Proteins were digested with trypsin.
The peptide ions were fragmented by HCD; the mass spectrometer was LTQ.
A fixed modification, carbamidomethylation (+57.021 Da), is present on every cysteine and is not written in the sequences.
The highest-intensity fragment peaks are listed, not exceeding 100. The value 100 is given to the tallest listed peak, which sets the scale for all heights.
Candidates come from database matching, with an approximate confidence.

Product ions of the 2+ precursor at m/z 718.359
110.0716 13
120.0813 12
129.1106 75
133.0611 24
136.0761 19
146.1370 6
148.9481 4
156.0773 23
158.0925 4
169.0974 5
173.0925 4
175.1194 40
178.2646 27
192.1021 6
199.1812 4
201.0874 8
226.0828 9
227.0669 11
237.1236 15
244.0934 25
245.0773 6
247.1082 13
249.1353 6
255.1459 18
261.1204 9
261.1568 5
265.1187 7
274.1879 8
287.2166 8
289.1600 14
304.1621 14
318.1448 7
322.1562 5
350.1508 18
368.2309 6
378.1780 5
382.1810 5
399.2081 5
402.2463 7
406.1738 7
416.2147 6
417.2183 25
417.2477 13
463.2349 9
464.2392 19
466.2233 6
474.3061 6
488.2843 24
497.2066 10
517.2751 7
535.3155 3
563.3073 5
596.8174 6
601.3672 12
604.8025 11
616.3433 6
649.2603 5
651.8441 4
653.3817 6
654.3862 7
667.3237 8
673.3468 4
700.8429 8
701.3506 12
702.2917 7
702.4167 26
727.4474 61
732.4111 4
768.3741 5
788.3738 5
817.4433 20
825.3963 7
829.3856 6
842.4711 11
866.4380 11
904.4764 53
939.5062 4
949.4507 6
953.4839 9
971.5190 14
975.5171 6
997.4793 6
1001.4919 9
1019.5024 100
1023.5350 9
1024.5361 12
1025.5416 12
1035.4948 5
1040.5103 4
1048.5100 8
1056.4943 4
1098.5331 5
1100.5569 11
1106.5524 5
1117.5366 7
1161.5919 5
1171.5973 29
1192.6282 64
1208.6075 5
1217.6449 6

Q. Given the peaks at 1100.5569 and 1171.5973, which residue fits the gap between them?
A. The two peaks differ by 71.0404; this matches alanine (A), residue mass 71.0371.

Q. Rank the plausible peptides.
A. YTAEEDPGVISVR (0.99)

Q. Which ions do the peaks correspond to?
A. y1 at 175.12, y2 at 274.19, y4 at 474.31, y7 at 727.45, y8 at 842.47, y9 at 971.52, y10 at 1100.56, y11 at 1171.60, b2 at 265.12, y1-NH3 at 158.09, b2-H2O at 247.11, b3-H2O at 318.14, a2 at 237.12, Imm-Y at 136.08

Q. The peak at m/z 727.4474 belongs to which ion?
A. What appears at m/z 727.4474 is y7, namely the last 7 residues (PGVISVR), charge 1+.

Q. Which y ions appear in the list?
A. y1, y2, y4, y7, y8, y9, y10 and y11.